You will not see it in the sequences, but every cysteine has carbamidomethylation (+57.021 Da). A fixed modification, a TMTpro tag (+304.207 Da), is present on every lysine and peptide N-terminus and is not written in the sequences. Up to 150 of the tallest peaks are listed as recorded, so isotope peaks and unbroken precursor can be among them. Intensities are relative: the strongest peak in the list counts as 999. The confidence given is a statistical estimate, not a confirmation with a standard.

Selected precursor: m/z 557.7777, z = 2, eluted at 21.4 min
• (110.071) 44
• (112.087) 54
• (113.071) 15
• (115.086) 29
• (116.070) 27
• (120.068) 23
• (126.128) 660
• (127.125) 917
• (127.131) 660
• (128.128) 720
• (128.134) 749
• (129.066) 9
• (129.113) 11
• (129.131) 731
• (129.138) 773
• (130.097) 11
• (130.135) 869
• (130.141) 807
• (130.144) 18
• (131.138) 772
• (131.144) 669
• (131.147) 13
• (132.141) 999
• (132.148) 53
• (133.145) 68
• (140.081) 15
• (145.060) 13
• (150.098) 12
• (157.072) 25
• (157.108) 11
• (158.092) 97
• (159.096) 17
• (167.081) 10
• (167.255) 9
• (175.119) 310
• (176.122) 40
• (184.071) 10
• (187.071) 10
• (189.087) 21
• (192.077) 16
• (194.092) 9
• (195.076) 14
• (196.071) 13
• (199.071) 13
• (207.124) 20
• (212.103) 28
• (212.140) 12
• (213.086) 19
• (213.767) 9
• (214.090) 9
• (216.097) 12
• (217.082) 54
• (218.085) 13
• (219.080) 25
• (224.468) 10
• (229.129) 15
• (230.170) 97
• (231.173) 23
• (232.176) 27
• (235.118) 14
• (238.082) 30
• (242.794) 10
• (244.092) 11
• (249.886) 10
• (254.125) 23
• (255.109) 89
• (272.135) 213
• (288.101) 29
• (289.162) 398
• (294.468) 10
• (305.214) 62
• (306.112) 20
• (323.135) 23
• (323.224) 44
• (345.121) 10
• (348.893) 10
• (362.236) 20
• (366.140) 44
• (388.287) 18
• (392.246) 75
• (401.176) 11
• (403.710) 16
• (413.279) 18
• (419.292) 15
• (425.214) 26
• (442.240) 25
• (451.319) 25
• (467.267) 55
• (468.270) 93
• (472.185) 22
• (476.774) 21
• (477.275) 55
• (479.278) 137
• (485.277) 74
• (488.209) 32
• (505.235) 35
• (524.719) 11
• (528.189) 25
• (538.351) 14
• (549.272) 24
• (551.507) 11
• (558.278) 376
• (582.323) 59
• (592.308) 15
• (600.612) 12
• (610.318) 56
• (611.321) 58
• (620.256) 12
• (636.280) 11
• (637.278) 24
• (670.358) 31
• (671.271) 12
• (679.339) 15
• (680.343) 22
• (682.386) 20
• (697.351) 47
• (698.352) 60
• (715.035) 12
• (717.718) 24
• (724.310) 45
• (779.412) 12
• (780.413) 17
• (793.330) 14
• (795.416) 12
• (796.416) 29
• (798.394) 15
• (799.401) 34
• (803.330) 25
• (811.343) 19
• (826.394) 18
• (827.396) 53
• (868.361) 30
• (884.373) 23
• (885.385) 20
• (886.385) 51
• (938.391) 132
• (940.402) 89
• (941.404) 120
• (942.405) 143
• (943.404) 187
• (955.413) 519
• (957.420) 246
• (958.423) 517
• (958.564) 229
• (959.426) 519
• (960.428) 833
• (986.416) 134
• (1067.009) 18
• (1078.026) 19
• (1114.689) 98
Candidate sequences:
#1 SSMSENR, probability 0.98
Calculated monoisotopic mass: 1113.5409 Da; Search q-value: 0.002; Source protein: IQ motif and SEC7 domain-containing protein 1 (Iqsec1, Q8R0S2); Residues: 158-164; Organism: Mus musculus; Order taken from the database: none
Assigned peaks:
175.119	y(1)
289.162	y(2)
505.235	y(4)
636.280	y(5)
392.246	b(1)
479.278	b(2)
610.318	b(3)
697.351	b(4)
826.394	b(5)
157.108	y(1)-H2O
158.092	y(1)-NH3
272.135	y(2)-NH3
401.176	y(3)-NH3
488.209	y(4)-NH3
592.308	b(3)-H2O
679.339	b(4)-H2O
582.323	a(3)
798.394	a(5)
288.101	SMS-H2O internal
306.112	SMS internal
112.087	imm(R-NH3)
129.113	imm(R)
305.214	intact tag
126.128	reporter
127.125	reporter
127.131	reporter
128.128	reporter
128.134	reporter
129.131	reporter
129.138	reporter
130.135	reporter
130.141	reporter
130.144	reporter
131.138	reporter
131.144	reporter
131.147	reporter
132.141	reporter
132.148	reporter
133.145	reporter
159.096	y(1)-NH3 iso1
176.122	y(1) iso1

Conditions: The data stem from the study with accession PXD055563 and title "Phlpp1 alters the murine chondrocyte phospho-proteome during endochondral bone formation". The sample under study is from Mus musculus. Experimental condition: material: chondrocytes; extract: total protein (unenriched); fraction: 04. The proteins had been digested by trypsin. The data come from Orbitrap Fusion Lumos.